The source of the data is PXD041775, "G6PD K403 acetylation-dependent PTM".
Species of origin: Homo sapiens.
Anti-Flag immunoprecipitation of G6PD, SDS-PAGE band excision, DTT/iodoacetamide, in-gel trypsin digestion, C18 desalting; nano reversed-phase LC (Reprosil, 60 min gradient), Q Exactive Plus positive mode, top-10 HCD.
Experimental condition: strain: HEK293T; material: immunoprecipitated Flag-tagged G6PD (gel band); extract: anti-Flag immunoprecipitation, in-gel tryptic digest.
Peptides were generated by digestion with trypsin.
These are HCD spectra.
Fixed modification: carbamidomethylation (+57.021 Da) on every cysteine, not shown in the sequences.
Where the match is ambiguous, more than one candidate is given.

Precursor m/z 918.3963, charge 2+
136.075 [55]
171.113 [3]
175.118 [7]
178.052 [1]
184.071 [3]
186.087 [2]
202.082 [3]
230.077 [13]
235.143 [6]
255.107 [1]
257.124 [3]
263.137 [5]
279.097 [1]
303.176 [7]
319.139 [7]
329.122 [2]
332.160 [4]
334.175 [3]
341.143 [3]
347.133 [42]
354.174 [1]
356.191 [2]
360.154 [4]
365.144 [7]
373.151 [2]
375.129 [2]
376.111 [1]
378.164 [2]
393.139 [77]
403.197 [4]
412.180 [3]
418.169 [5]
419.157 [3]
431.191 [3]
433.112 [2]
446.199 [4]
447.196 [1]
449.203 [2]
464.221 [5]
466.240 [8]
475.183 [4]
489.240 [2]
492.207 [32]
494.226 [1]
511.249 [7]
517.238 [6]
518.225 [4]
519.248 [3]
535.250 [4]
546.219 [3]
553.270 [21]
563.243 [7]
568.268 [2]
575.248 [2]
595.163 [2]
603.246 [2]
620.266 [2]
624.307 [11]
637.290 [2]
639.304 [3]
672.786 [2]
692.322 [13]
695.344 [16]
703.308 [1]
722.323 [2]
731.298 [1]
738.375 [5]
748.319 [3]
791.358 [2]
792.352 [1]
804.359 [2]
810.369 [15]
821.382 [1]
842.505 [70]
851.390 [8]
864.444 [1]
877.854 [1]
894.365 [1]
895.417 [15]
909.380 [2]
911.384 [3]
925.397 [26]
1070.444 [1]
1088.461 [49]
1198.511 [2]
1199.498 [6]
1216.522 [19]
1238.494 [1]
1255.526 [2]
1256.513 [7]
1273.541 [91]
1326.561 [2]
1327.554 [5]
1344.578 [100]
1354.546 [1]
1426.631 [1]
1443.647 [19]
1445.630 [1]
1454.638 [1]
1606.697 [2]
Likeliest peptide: NS(fo)YVAGQYDDAASYQR - 80%; else something else - 20%
Observed mass: 1834.778 Da
Matched peaks: 136.075 Imm-Y; 171.113 VA internal; 175.118 y(1)+; 186.087 GQ internal; 202.082 a(2)+; 230.077 b(2)+; 235.143 YV-CO internal; 257.124 AGQ internal; 263.137 YV internal; 279.097 S(fo)Y internal; 303.176 y(2)+; 334.175 YVA internal; 356.191 VAGQ internal; 360.154 S(fo)YV-H2O internal; 365.144 a(3)+; 375.129 b(3)-H2O+; 376.111 b(3)-NH3+; 378.164 S(fo)YV internal; 393.139 b(3)+; 449.203 S(fo)YVA internal; 466.240 y(3)+; 475.183 b(4)-NH3+; 492.207 b(4)+; 535.250 a(5)+; 546.219 b(5)-NH3+; 553.270 y(4)+; 563.243 b(5)+; 603.246 b(6)-NH3+; 620.266 b(6)+; 624.307 y(5)+; 672.786 y(12)++; 695.344 y(6)+; 722.323 y(13)++; 731.298 b(7)-NH3+; 748.319 b(7)+; 792.352 y(7)-H2O+; 810.369 y(7)+; 894.365 b(8)-NH3+; 909.380 precursor-H2O++; 911.384 b(8)+; 925.397 y(8)+; 1070.444 y(9)-H2O+; 1088.461 y(9)+; 1198.511 y(10)-H2O+; 1199.498 y(10)-NH3+; 1216.522 y(10)+; 1255.526 y(11)-H2O+; 1256.513 y(11)-NH3+; 1273.541 y(11)+; 1326.561 y(12)-H2O+; 1327.554 y(12)-NH3+; 1344.578 y(12)+; 1426.631 y(13)-NH3+; 1443.647 y(13)+; 1606.697 y(14)+